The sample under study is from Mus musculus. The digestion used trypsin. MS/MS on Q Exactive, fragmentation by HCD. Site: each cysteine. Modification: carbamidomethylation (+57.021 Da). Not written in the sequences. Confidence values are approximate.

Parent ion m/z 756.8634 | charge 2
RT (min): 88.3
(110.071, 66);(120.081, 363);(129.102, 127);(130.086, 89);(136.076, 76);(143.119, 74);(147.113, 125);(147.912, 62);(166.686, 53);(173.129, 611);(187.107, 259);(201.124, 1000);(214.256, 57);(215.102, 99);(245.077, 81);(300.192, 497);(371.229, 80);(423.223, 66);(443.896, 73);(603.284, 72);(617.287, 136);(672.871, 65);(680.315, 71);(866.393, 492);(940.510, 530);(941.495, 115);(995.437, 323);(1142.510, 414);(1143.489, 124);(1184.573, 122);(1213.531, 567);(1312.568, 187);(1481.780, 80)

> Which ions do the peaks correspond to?
* 147.11 = y1 +K
* 423.22 = y3 +FE
* 680.32 = y5 +EQ
* 866.39 = y7 +GE
* 995.44 = y8 +E
* 1142.51 = y9 +F
* 1213.53 = y10 +A
* 201.12 = b2 +SL
* 300.19 = b3 +V
* 371.23 = b4 +A
* 129.10 = y1-H2O
* 130.09 = y1-NH3
* 173.13 = a2
* 120.08 = immonium F

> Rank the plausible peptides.
  SLVAFEGEEQFEK	99%

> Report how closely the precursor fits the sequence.
Taking 756.8645 as the calculated m/z, the error equals -1.4 ppm.

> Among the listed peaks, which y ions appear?
y1, y3, y5, y7, y8, y9 and y10.